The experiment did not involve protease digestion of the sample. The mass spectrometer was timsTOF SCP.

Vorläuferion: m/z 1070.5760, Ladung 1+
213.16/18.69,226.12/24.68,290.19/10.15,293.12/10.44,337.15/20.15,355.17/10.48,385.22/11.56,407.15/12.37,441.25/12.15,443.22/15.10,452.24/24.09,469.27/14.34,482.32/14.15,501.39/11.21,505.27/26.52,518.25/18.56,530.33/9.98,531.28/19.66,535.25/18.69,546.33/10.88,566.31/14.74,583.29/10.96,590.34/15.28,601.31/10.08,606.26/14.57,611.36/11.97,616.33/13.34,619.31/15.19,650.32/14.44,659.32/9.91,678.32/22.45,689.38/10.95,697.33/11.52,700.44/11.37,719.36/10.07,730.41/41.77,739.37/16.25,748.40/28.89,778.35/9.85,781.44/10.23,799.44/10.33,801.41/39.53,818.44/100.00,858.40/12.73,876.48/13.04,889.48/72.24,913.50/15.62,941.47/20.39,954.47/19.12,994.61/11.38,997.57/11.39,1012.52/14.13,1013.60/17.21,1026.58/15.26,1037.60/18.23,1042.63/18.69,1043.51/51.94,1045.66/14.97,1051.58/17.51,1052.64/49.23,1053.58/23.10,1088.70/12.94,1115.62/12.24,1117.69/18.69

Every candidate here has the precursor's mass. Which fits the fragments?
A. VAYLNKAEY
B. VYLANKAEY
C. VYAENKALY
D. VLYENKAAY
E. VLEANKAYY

VLYENKAAY, option D. The matched b and y ions number 2 for A, 2 for B, 1 for C, 8 for D and 3 for E.

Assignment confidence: 90%
Assignments: 213.16: b2, 385.22: internal NKAA, 407.15: internal YEN, 443.22: internal ENKA, 452.24: y4, 505.27: b4, 535.25: internal YENK, 566.31: y5, 601.31: b5-H2O, 619.31: b5, 678.32: y6-NH3, 801.41: b7-NH3, 818.44: b7, 858.40: y7, 889.48: b8, 954.47: y8-NH3